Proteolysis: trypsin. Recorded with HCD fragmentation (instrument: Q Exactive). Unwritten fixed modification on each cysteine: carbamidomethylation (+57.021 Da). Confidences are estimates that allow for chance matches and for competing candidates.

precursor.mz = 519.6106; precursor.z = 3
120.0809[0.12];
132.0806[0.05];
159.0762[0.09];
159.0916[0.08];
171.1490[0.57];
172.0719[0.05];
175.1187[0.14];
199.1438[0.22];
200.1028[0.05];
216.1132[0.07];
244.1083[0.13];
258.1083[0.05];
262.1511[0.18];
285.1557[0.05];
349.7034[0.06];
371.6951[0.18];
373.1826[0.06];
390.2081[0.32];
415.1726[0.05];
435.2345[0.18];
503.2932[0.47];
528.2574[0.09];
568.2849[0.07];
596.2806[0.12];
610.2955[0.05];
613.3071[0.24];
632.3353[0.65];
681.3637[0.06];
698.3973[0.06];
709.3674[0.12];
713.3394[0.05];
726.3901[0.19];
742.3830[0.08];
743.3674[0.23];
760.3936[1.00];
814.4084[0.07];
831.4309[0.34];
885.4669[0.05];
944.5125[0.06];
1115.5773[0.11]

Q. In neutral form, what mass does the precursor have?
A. First m/z − 1.00728, then × 3: 1555.810 Da.

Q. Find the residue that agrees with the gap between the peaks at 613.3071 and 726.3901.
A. The peaks are 113.0830 apart, matching leucine or isoleucine (L/I) with residue mass 113.0841.

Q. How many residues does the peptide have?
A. Peptide length = 14 residues.

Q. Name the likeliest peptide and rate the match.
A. VVGWGNLAQELQSR, high, 99%

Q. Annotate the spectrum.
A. 159.0916 [immonium W]; 171.1490 [a(2)]; 172.0719 [GN internal]; 175.1187 [y(1)]; 199.1438 [b(2)]; 200.1028 [AQ internal]; 216.1132 [GW-CO internal]; 244.1083 [GW internal]; 258.1083 [QE internal]; 262.1511 [y(2)]; 285.1557 [GNL internal]; 371.6951 [y(6)-H2O²⁺]; 373.1826 [y(3)-NH3]; 390.2081 [y(3)]; 415.1726 [GWGN internal]; 503.2932 [y(4)]; 596.2806 [b(6)-NH3]; 613.3071 [b(6)]; 632.3353 [y(5)]; 698.3973 [a(7)]; 709.3674 [b(7)-NH3]; 726.3901 [b(7)]; 742.3830 [y(6)-H2O]; 743.3674 [y(6)-NH3]; 760.3936 [y(6)]; 814.4084 [y(7)-NH3]; 831.4309 [y(7)]; 944.5125 [y(8)]; 1115.5773 [y(10)]

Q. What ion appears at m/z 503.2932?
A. The peak at m/z 503.2932 is assigned to y(4), which represents the last 4 residues (LQSR), charge 1+.

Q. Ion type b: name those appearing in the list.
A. b2, b6 and b7.